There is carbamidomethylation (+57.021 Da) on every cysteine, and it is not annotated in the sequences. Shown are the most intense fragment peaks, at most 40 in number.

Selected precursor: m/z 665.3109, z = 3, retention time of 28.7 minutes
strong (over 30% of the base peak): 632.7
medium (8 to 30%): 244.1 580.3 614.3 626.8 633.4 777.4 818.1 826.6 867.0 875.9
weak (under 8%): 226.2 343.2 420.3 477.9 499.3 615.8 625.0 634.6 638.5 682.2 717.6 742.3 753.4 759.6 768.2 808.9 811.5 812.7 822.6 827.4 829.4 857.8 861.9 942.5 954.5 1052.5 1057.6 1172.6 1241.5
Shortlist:
1. RSPSADQSLDDS[+79.9663]PSKVPK | 75%
2. RSPSADQSLDDSPS[+79.9663]KVPK | 20%
Observed mass: 1992.911 Da
Assignments (best match): 343.2 (y3 +VPK), 1052.5 (y9), 626.8 (y11^2 +SL), 499.3 (b5), 614.3 (b6 +D), 742.3 (b7 +Q), 829.4 (b8 +S), 942.5 (b9 +L), 1057.6 (b10 +D), 1172.6 (b11 +D), 826.6 (b15^2), 420.3 (y8-H3PO4^2), 954.5 (y9-H3PO4), 477.9 (y9-H3PO4^2), 811.5 (b8-H2O), 1241.5 (b12-H3PO4), 753.4 (b14-H2O^2), 777.4 (b15-H3PO4^2), 244.1 (b2 or y2), 867.0 (b16-H2O^2 or y16-H2O^2), 875.9 (y16^2 or b16^2), 632.7 (p-H3PO4^3)

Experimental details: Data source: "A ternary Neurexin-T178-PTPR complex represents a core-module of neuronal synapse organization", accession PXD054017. Species in the dataset: Mus musculus and Rattus norvegicus. Sample details: material: brain membrane fraction; treatment: affinity purification with anti-NRX1A; method: Orbitrap Elite, CID top10. Digestion: trypsin. Fragmentation was done with CID. Fragment m/z values are accurate only to about 0.5.